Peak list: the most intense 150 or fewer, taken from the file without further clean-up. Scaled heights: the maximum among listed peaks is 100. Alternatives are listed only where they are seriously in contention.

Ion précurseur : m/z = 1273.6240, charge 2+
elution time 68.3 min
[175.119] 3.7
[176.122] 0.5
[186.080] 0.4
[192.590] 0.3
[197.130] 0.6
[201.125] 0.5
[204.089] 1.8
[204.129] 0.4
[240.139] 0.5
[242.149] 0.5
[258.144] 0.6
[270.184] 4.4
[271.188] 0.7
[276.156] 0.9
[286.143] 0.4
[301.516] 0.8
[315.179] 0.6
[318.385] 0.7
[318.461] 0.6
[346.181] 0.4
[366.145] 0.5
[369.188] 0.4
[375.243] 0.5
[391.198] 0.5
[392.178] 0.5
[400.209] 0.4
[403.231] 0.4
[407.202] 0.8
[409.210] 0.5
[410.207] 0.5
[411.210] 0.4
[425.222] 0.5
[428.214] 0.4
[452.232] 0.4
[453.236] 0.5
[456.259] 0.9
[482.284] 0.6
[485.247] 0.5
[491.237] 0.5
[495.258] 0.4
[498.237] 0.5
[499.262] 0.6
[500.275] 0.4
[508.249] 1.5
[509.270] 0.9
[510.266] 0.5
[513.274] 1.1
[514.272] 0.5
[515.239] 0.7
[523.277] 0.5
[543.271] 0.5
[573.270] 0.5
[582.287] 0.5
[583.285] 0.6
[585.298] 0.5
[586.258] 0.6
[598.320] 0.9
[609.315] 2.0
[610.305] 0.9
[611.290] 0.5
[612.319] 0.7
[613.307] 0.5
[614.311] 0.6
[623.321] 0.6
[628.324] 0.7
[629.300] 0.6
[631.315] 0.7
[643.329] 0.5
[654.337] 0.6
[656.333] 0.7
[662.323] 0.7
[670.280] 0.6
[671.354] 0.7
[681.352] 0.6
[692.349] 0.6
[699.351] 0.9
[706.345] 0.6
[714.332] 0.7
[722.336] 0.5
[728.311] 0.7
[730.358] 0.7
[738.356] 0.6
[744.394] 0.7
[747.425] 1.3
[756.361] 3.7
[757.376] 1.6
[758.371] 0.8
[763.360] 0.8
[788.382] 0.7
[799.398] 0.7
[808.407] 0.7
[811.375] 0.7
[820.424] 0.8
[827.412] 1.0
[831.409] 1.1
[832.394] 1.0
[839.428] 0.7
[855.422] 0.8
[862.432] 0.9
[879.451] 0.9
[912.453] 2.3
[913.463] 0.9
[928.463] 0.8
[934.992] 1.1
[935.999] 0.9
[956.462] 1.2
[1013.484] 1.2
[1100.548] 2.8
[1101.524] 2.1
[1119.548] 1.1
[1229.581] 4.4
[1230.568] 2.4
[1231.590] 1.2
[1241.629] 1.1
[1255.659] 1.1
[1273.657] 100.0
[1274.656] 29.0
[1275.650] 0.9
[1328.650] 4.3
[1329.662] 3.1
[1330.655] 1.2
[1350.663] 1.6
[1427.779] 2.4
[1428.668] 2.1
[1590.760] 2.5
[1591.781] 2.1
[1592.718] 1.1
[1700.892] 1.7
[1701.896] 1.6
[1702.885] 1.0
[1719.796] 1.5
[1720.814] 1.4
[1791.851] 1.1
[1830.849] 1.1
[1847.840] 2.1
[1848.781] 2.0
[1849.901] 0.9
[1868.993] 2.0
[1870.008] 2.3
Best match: IK[Formyl]WGDAGAEYVVESTGVFTTMEK
Reliability: fairly high, 90%
Precursor error: +11.3 ppm; Cleavages seen: 16 of 22; Neutral mass: 2545.233 Da
Peak annotations:
y2-H2O: 258.144
b2: 270.184
b2 M+1: 271.188
y2: 276.156
y3: 407.202
b3: 456.259
y4: 508.249
b4: 513.274
b5-H2O: 610.305
b5-NH3: 611.290
a6: 671.354
b6-H2O: 681.352
b6: 699.351
b7-H2O: 738.356
b7: 756.361
b8: 827.412
y7: 855.422
y8: 912.453
y8 M+1: 913.463
a9: 928.463
b9: 956.462
y9: 1013.484
y10: 1100.548
b10-H2O: 1101.524
y11: 1229.581
y12: 1328.650
y12 M+1: 1329.662
y12 M+2: 1330.655
b13-H2O: 1428.668
y14: 1590.760
y15: 1719.796
y15 M+1: 1720.814
y17-NH3: 1830.849
y17: 1847.840

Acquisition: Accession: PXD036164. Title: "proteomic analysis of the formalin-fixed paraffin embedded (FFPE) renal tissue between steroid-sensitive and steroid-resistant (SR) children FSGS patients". The sample originates from Homo sapiens. Sample conditions: material: kidney biopsy, formalin-fixed paraffin-embedded; clinical group: focal segmental glomerulosclerosis (children). Proteolytic enzyme: trypsin. Which instrument and fragmentation? Q Exactive HF and HCD.